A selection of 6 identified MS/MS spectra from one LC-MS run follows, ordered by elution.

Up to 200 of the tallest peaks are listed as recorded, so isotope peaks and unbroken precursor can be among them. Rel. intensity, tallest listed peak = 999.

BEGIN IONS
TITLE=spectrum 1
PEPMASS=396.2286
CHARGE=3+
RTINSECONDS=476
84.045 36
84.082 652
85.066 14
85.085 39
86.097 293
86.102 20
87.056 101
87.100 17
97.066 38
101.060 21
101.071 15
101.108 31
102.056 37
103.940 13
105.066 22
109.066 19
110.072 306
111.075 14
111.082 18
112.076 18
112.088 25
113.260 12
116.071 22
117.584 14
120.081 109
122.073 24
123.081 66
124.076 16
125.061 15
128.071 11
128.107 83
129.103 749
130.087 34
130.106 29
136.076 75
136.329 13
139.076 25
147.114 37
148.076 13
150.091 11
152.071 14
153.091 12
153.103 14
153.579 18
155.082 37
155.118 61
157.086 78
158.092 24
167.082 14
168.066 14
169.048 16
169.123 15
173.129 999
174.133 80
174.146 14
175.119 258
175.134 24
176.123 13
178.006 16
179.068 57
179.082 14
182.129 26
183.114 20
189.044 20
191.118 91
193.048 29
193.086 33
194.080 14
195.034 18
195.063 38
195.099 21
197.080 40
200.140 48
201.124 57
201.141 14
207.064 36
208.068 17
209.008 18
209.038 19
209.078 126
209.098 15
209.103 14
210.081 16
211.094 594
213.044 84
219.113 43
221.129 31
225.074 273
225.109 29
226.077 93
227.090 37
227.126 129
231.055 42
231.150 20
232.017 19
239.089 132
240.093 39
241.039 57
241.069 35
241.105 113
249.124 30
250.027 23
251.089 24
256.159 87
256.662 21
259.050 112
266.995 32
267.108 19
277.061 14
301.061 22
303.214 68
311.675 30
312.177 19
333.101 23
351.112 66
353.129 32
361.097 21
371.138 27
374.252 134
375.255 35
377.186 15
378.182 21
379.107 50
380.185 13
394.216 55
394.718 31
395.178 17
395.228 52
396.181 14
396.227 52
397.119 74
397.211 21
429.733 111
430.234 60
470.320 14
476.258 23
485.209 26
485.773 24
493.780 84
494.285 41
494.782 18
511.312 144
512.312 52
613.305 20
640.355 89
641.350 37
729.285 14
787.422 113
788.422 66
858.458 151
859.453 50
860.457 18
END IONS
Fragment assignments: 175.119 = y1 +R | 303.214 = y2 +K | 374.252 = y3 +A | 511.312 = y4 +H | 256.159 = y4^2+ | 640.355 = y5 +E | 787.422 = y6 +F | 394.216 = y6^2+ | 858.458 = y7 +A | 429.733 = y7^2+ | 493.780 = y8^2+ +K | 201.124 = b2 +SI | 158.092 = y1-NH3 | 311.675 = y5-H2O^2+ | 183.114 = b2-H2O | 173.129 = a2 | 396.227 = p^3+ | 84.045 = Imm-E-H2O | 84.082 = Imm-K-NH3 | 86.097 = Imm-L/I | 101.108 = Imm-K | 102.056 = Imm-E | 110.072 = Imm-H | 112.088 = Imm-R-NH3 | 120.081 = Imm-F | 85.085 = Imm-K-NH3 13C | 87.100 = Imm-L/I 13C | 111.075 = Imm-H 13C | 174.133 = a2 13C | 176.123 = y1 13C | 256.662 = y4^2+ 13C | 312.177 = y5-H2O^2+ 13C | 375.255 = y3 13C | 394.718 = y6^2+ 13C | 430.234 = y7^2+ 13C | 494.285 = y8^2+ 13C | 494.782 = y8^2+ 13C2 | 512.312 = y4 13C | 788.422 = y6 13C
Ranked matches:
  SIKAFEHAKR: 99%
Elemental formula: C53H87N17O14
Source protein: Large ribosomal subunit protein bL9 (rplI, A0A0K2G6G8)
Neutral mass: 1185.664 Da

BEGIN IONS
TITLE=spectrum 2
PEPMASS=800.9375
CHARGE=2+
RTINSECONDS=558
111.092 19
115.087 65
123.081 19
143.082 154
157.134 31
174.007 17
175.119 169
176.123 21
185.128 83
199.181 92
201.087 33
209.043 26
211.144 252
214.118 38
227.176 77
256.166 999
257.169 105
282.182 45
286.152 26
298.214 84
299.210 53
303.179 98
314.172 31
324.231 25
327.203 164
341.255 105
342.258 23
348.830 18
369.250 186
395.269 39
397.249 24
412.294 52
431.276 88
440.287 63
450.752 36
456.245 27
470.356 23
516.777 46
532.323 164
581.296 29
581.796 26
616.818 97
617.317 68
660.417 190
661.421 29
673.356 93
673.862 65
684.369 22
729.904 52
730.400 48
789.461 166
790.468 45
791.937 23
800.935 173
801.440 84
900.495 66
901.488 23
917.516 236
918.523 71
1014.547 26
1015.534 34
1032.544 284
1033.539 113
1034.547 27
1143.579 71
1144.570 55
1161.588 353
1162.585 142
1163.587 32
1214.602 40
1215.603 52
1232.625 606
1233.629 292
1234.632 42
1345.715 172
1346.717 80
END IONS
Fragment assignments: 175.119 = y1 +R | 303.179 = y2 +Q | 431.276 = y3 +K | 532.323 = y4 +T | 660.417 = y5 +K | 789.461 = y6 +E | 917.516 = y7 +Q | 1032.544 = y8 +D | 516.777 = y8^2+ | 1161.588 = y9 +E | 581.296 = y9^2+ | 1232.625 = y10 +A | 616.818 = y10^2+ | 1345.715 = y11 +L | 673.356 = y11^2+ | 729.904 = y12^2+ +L | 143.082 = b2 +AA | 256.166 = b3 +L | 369.250 = b4 +L | 440.287 = b5 +A | 286.152 = y2-NH3 | 900.495 = y7-NH3 | 450.752 = y7-NH3^2+ | 1014.547 = y8-H2O | 1143.579 = y9-H2O | 1214.602 = y10-H2O | 1215.603 = y10-NH3 | 115.087 = a2 | 341.255 = a4 | 412.294 = a5 | 791.937 = p-H2O^2+ | 800.935 = p^2+ | 157.134 = internal AL-CO | 185.128 = internal AL | 199.181 = internal LL-CO | 201.087 = internal AE | 227.176 = internal LL | 298.214 = internal ALL | 314.172 = internal LAE | 176.123 = y1 13C | 257.169 = b3 13C | 342.258 = a4 13C | 581.796 = y9^2+ 13C | 617.317 = y10^2+ 13C | 661.421 = y5 13C | 673.862 = y11^2+ 13C | 730.400 = y12^2+ 13C | 790.468 = y6 13C | 801.440 = p^2+ 13C | 918.523 = y7 13C | 1033.539 = y8 13C | 1034.547 = y8 13C2 | 1162.585 = y9 13C | 1163.587 = y9 13C2 | 1233.629 = y10 13C | 1234.632 = y10 13C2 | 1346.717 = y11 13C
Ranked matches:
  AALLAEDQEKTKQR: 99%
Elemental formula: C67H117N21O24
Source protein: OmpA-like domain-containing protein (NITMOv2_2507, A0A0K2GD97)
Neutral mass: 1599.860 Da

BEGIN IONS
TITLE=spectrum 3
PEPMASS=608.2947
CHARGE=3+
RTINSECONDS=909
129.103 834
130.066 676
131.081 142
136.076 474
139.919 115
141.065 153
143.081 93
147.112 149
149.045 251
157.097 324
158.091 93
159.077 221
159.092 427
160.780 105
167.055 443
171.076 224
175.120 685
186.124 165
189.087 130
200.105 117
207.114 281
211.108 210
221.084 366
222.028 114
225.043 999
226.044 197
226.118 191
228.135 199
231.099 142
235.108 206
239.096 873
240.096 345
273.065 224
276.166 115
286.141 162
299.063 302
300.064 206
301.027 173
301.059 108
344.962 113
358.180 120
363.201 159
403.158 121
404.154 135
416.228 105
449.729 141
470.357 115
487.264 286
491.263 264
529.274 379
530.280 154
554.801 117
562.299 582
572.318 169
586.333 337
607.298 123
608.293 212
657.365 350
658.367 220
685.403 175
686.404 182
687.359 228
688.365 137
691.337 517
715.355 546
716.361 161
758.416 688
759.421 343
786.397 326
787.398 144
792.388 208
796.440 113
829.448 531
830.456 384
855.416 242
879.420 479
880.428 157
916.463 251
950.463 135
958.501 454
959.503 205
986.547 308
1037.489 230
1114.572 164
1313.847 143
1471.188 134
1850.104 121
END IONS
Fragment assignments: 175.120 = y1 +R | 276.166 = y2 +T | 363.201 = y3 +S | 491.263 = y4 +Q | 562.299 = y5 +A | 691.337 = y6 +E | 792.388 = y7 +T | 879.420 = y8 +S | 950.463 = y9 +A | 1037.489 = y10 +S | 529.274 = b5 | 715.355 = b6 +W | 358.180 = b6^2+ | 786.397 = b7 +A | 158.091 = y1-NH3 | 855.416 = b8-H2O | 687.359 = a6 | 608.293 = p^3+ | 159.092 = Imm-W | 530.280 = b5 13C | 688.365 = a6 13C | 716.361 = b6 13C | 787.398 = b7 13C | 880.428 = y8 13C
Ranked matches:
  RVSEGWASASTEAQSTR: 99%
Elemental formula: C74H119N25O29
Source protein: Multidrug efflux system protein (NITMOv2_0025, A0A0K2G6J6)
Neutral mass: 1821.862 Da
Likely also present: VGVEATAVASGPR/2 at m/z 607.33, with 157.097 = b2 | 416.228 = y4 | 487.264 = y5 | 586.333 = y6 | 758.416 = y8 | 958.501 = y10

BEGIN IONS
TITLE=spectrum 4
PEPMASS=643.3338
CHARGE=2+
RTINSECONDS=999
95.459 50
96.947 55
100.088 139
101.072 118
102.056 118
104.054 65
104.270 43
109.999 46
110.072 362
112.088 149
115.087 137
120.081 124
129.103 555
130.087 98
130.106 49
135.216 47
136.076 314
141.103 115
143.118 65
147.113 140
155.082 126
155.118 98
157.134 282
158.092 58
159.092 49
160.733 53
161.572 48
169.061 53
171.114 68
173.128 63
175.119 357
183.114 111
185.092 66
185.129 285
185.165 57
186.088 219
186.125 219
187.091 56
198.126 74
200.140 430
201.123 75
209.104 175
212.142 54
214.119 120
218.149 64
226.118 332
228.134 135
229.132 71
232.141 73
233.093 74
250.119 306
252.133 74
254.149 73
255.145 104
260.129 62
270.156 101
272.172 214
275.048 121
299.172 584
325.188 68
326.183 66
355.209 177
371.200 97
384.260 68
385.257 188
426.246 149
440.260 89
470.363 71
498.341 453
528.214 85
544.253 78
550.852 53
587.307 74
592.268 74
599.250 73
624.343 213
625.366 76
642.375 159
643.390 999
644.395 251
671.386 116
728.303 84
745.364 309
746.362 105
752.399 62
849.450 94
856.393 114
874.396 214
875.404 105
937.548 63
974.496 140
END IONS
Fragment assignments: 147.113 = y1 +K | 218.149 = y2 +A | 355.209 = y3 +H | 426.246 = y4 +A | 745.364 = y7 +GFD | 185.129 = b2 +LA | 299.172 = b3 +N | 129.103 = y1-H2O | 130.087 = y1-NH3 | 200.140 = y2-H2O | 201.123 = y2-NH3 | 856.393 = y8-H2O | 157.134 = a2 | 102.056 = Imm-E | 110.072 = Imm-H | 120.081 = Imm-F | 130.106 = y1-H2O 13C | 746.362 = y7 13C
Ranked matches:
  LANIEGFDAHAK: 99%
Elemental formula: C57H88N16O18
Source protein: Histidinol dehydrogenase (hisD, A0A0K2G8J1)
Neutral mass: 1284.653 Da

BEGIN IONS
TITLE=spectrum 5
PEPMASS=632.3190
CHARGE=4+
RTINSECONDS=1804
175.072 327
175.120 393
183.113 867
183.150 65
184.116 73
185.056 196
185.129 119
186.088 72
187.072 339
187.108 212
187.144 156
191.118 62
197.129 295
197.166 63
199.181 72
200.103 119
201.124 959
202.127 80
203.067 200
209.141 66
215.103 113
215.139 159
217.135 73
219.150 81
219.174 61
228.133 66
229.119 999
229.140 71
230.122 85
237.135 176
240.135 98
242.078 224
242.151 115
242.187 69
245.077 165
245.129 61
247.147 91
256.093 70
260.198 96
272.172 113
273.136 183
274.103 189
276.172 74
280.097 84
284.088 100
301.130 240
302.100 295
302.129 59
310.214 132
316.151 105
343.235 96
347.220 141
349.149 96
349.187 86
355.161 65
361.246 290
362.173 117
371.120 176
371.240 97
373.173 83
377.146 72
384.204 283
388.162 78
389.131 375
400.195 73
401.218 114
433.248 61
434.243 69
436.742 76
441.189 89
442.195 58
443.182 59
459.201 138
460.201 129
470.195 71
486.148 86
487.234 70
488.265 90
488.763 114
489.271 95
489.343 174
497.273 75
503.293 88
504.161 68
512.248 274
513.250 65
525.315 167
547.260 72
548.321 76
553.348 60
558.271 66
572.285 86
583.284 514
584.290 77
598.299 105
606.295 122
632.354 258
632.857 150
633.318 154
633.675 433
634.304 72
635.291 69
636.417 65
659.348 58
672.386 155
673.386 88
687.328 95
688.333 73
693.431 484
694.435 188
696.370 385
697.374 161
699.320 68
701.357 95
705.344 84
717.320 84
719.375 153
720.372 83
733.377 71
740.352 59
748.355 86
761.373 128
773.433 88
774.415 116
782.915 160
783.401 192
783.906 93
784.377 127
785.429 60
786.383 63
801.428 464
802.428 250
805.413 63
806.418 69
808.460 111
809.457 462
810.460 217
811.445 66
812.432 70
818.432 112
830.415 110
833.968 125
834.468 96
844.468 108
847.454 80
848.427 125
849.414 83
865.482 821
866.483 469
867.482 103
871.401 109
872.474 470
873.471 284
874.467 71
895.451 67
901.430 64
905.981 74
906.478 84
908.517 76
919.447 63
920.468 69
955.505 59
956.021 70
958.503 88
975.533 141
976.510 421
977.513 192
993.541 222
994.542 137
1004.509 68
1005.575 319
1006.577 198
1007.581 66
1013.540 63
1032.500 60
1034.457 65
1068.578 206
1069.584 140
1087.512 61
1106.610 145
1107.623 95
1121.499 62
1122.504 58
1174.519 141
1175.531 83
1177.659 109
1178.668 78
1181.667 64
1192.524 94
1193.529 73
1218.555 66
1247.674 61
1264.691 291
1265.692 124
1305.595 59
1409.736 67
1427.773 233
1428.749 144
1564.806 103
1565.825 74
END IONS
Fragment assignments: 260.198 = y2 +LK | 361.246 = y3 +T | 489.343 = y4 +K | 636.417 = y5 +F | 693.431 = y6 +G | 347.220 = y6^2+ | 808.460 = y7 +D | 865.482 = y8 +G | 433.248 = y8^2+ | 993.541 = y9 +Q | 497.273 = y9^2+ | 1177.659 = y11 +AL | 1264.691 = y12 +S | 1427.773 = y13 +Y | 1564.806 = y14 +H | 782.915 = y14^2+ | 905.981 = y16^2+ +FV | 955.505 = y17^2+ +V | 229.119 = b2 +LD | 316.151 = b3 +S | 373.173 = b4 +G | 242.187 = y2-H2O | 343.235 = y3-H2O | 975.533 = y9-H2O | 976.510 = y9-NH3 | 488.265 = y9-H2O^2+ | 488.763 = y9-NH3^2+ | 1247.674 = y12-NH3 | 1409.736 = y13-H2O | 1004.509 = y18-NH3^2+ | 355.161 = b4-H2O | 201.124 = a2 | 256.093 = internal SGE-H2O | 274.103 = internal SGE | 284.088 = internal GED-H2O | 302.100 = internal GED | 362.173 = internal DVF | 377.146 = internal GDGF | 384.204 = internal FVH | 388.162 = internal HYS | 389.131 = internal DSGE | 434.243 = internal GFKT | 459.201 = internal HYSA | 487.234 = internal VHYS | 202.127 = a2 13C | 230.122 = b2 13C | 694.435 = y6 13C | 866.483 = y8 13C | 867.482 = y8 13C2 | 906.478 = y16^2+ 13C | 977.513 = y9-NH3 13C | 994.542 = y9 13C | 1178.668 = y11 13C | 1265.692 = y12 13C
Ranked matches:
  LDSGEDVFVHYSALQGDGFKTLK: 99%
Elemental formula: C114H172N28O37
Source protein: DNA-binding transcriptional repressor (cspE, A0A0K2GBE9)
Neutral mass: 2525.247 Da

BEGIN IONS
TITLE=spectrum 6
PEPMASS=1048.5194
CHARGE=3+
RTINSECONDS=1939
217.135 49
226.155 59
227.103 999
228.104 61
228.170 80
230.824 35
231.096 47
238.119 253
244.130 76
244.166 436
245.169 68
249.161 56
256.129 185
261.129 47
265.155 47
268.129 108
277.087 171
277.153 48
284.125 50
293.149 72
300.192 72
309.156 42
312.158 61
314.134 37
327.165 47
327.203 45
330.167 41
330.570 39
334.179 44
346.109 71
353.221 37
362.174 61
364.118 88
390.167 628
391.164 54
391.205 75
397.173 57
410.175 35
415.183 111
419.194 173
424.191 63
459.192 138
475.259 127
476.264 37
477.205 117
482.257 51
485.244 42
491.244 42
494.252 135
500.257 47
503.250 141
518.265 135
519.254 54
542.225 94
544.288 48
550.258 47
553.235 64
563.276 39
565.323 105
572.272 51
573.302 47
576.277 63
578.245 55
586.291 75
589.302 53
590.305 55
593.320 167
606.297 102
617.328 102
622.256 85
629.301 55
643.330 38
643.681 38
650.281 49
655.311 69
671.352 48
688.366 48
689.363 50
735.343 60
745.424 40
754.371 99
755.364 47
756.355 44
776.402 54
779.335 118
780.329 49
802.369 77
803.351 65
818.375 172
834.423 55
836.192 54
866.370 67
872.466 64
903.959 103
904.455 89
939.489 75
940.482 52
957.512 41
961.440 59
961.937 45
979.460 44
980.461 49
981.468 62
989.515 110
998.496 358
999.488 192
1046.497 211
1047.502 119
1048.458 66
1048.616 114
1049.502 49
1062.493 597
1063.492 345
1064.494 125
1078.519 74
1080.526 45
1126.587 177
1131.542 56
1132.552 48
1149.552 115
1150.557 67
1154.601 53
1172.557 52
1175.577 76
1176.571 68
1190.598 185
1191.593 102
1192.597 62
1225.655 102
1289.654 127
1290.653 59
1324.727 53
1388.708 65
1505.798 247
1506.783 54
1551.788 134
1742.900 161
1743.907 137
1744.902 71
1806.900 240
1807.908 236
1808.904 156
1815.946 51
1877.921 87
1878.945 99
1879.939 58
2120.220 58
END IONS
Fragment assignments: 244.166 = y2 +PK | 391.205 = y3 +M[Oxidation] | 606.297 = y5 +NT | 818.375 = y7 +PD | 1062.493 = y9 +PF | 1190.598 = y10 +K | 1289.654 = y11 +V | 1388.708 = y12 +V | 1551.788 = y13 +Y | 776.402 = y13^2+ | 1806.900 = y16 +PSA | 903.959 = y16^2+ | 1877.921 = y17 +A | 939.489 = y17^2+ | 415.183 = b4 | 578.245 = b5 +Y | 226.155 = y2-H2O | 327.203 = y3-CH4SO | 238.119 = y4-NH3^2+ | 754.371 = y7-CH4SO | 998.496 = y9-CH4SO | 1126.587 = y10-CH4SO | 1172.557 = y10-H2O | 1225.655 = y11-CH4SO | 1324.727 = y12-CH4SO | 268.129 = b3-H2O | 397.173 = b4-H2O | 1154.601 = b21-H2O^2+ | 256.129 = internal APS | 300.192 = internal SIV | 312.158 = internal ESI-H2O | 327.165 = internal APSA | 330.167 = internal ESI | 346.109 = internal M[Oxidation]ES-H2O | 364.118 = internal M[Oxidation]ES | 390.167 = internal PEY | 419.194 = internal PSAY | 424.191 = internal YIM[Oxidation] | 477.205 = internal IM[Oxidation]ES | 503.250 = internal PEYI | 518.265 = internal PSAYV | 553.235 = internal EYIM[Oxidation] | 617.328 = internal PSAYVV | 650.281 = internal PEYIM[Oxidation] | 245.169 = y2 13C | 904.455 = y16^2+ 13C | 1063.492 = y9 13C | 1064.494 = y9 13C2 | 1191.593 = y10 13C | 1192.597 = y10 13C2 | 1290.653 = y11 13C | 1807.908 = y16 13C | 1808.904 = y16 13C2
Ranked matches:
  STPEYIM[Oxidation]ESIVAPSAYVVKPFPDNTM[Oxidation]PK: 90%
Elemental formula: C142H219N31O45S2
Source protein: Putative dihem cytochrome c (NITMOv2_3642, A0A0K2GGR8)
Neutral mass: 3142.536 Da

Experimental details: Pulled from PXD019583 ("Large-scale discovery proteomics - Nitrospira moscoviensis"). The biological source of the sample is Nitrospira moscoviensis. Experimental condition: strain: M-1; genome: NZ_CP011801.1; material: cells; medium: NOB mineral salts medium with nitrite; setting: membrane bioreactor, steady state; extract: membrane protein fraction (DDM solubilised). Peptides were produced with trypsin as the protease. The mass spectrometer used for acquisition was Q Exactive.